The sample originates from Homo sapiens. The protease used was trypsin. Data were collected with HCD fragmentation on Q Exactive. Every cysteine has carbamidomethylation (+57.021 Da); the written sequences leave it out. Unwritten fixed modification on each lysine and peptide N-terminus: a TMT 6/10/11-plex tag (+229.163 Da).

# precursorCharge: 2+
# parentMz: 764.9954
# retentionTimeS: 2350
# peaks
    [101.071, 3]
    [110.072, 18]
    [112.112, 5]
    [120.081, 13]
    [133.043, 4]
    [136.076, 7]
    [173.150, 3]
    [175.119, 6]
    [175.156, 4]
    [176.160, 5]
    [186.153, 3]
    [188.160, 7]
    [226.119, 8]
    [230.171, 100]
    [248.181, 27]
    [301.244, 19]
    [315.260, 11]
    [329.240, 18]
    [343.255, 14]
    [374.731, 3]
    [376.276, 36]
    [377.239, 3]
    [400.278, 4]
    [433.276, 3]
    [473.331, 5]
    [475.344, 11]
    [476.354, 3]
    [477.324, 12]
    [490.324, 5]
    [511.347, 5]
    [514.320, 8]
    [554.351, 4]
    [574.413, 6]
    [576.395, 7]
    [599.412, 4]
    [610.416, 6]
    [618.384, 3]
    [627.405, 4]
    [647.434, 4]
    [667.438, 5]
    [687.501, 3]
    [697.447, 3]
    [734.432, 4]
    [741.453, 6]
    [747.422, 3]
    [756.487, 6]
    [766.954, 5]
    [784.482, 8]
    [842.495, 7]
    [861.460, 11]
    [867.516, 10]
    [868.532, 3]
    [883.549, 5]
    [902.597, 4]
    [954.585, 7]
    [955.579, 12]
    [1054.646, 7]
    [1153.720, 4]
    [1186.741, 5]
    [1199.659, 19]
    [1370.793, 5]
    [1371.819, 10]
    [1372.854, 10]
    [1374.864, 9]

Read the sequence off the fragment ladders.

The neutral mass calculated from the precursor m/z 764.9954 and charge 2+ is 1527.976 Da.

y ladder as read from the C-terminus, with water plus a proton (19.018) as the base:
y1 376.276: +357.258 = K(+229.16)
y2 475.344: +99.068 = V
y3 574.413: +99.069 = V
y4 687.501: +113.088 = L/I
y6 902.597: +215.096 = possibly N + T, or Q + S (order not shown)
y ion 1186.741: +284.144 = possibly F + H, or Q + R (order not shown)
The gap from the last y ion to the whole peptide (MH+) is 342.24, which corresponds to L/I with the terminal +229.16

b series | from N-terminus | start H+ (1.007):
b1 343.255: +342.248 = L/I with the terminal +229.16
b2 400.278: +57.023 = G
b3 514.320: +114.042 = N
b4 627.405: +113.085 = L/I
b5 741.453: +114.048 = N
b6 842.495: +101.042 = T
b7 955.579: +113.084 = L/I
b8 1054.646: +99.067 = V
b9 1153.720: +99.074 = V
Last b ion to whole peptide (MH+, less water): 357.25 = K(+229.16)

The match is the peptide IGNLNTLVVK. Its calculated mass is 1527.975 Da. The mass differences alone cannot distinguish L from I.

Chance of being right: 99%
Peak annotations: 230.17 (intact tag) | 376.28 (y1) | 343.26 (b1) | 955.58 (b7) | 315.26 (a1) | 475.34 (y2) | 514.32 (b3) | 842.50 (b6) | 1054.65 (b8) | 574.41 (y3) | 756.49 (precursor-NH3++) | 741.45 (b5) | 1186.74 (y9) | 627.41 (b4) | 400.28 (b2) | 1153.72 (b9) | 902.60 (y6) | 599.41 (a4) | 687.50 (y4)